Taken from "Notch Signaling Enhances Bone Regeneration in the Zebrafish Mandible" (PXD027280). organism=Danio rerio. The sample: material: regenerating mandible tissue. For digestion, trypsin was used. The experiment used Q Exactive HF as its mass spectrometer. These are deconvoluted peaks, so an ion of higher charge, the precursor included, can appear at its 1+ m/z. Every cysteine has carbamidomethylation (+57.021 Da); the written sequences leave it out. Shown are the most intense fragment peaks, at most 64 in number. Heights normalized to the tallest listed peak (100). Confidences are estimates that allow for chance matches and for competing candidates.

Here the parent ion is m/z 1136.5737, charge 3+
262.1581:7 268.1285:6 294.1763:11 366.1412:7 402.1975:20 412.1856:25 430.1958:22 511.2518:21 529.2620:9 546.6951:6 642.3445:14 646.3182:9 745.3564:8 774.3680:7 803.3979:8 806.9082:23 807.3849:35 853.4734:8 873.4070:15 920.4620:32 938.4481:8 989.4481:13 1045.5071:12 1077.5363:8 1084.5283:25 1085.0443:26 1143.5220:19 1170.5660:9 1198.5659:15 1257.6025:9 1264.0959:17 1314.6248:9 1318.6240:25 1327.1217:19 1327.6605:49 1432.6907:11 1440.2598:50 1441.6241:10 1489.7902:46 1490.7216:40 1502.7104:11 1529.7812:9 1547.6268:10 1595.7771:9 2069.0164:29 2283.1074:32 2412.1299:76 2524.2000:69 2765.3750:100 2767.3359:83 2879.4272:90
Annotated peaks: {"y13^2": 806.9082, "y15^2 +NI": 920.4620, "y17 +ND": 2069.0164, "y18^2 +V": 1084.5283, "y19 +D": 2283.1074, "y20 +E": 2412.1299, "y22^2 +QI": 1327.1217, "y24 +IL": 2879.4272, "y25^2 +V": 1489.7902, "b5": 430.1958, "b6 +V": 529.2620, "b7 +I": 642.3445, "y13-NH3": 1595.7771, "y22-NH3^2": 1318.6240, "b5-H2O": 412.1856, "b6-H2O": 511.2518, "a5": 402.1975}
Top hit: TGN[Deamidated]GVVILQIEDVNDNIPVIQRPDLNMCNR
Reliability: 0.85
Also possible: nothing close
Matched intensity: 42%; Bonds covered: 10 of 29; Source protein: Desmocollin 2-like protein (dsc2l, F1QSQ0); Protein positions: 581-610; Neutral mass: 3406.699 Da; Residues whose order the peaks leave open: T1-V5, Q9-I10, N14-D15, N16-I17, P18-R30